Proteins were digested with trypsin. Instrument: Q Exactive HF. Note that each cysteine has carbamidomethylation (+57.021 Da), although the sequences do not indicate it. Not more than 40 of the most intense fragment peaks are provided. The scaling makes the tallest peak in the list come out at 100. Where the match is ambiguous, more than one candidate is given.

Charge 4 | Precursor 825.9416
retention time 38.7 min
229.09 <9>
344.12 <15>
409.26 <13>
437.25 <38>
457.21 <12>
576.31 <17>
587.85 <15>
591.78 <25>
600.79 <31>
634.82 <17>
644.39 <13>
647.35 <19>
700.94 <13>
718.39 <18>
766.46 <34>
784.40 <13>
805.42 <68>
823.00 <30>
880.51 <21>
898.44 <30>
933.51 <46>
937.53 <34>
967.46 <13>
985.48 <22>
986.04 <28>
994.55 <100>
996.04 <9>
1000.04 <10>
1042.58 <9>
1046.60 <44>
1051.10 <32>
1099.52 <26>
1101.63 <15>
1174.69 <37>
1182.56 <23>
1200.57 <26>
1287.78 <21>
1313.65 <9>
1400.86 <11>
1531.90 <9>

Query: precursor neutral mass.
Applying (m/z − 1.00728) × 4 yields 3299.737 Da.

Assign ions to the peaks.
576.31 is y5, 647.35 is y6 +A, 718.39 is y7 +A, 805.42 is y8 +S, 933.51 is y9 +K, 1046.60 is y10 +L, 1174.69 is y11 +K, 587.85 is y11++, 1287.78 is y12 +I, 644.39 is y12++, 1400.86 is y13 +L, 700.94 is y13++, 1531.90 is y14 +M, 766.46 is y14++, 823.00 is y15++ +I, 880.51 is y16++ +D, 937.53 is y17++ +N, 994.55 is y18++ +N, 1051.10 is y19++ +L, 1101.63 is y20++ +T, 437.25 is b4, 784.40 is b7 +PSY, 898.44 is b8 +N, 985.48 is b9 +S, 1099.52 is b10 +N, 1200.57 is b11 +T, 600.79 is b11++, 1313.65 is b12 +L, 986.04 is y18-NH3++, 1042.58 is y19-NH3++, 967.46 is b9-H2O, 1182.56 is b11-H2O, 591.78 is b11-H2O++, 409.26 is a4, 229.09 is int(NN), 344.12 is int(NND), 457.21 is int(LNND)

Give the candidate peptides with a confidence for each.
SIVHPSYNSNTLNNDIMLIKLKSAASLNSR
Confidence: 99%

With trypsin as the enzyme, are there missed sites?
The missed-cleavage count is 2, with no cut after K20 and K22.

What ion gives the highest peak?
m/z 994.55 = y18++; the last 18 residues (NNDIMLIKLKSAASLNSR), charge 2+.

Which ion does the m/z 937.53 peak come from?
m/z: 937.53 | Ion: y17++ | Description: the last 17 residues (NDIMLIKLKSAASLNSR), charge 2+

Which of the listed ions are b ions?
b4, b7, b8, b9, b10, b11 and b12.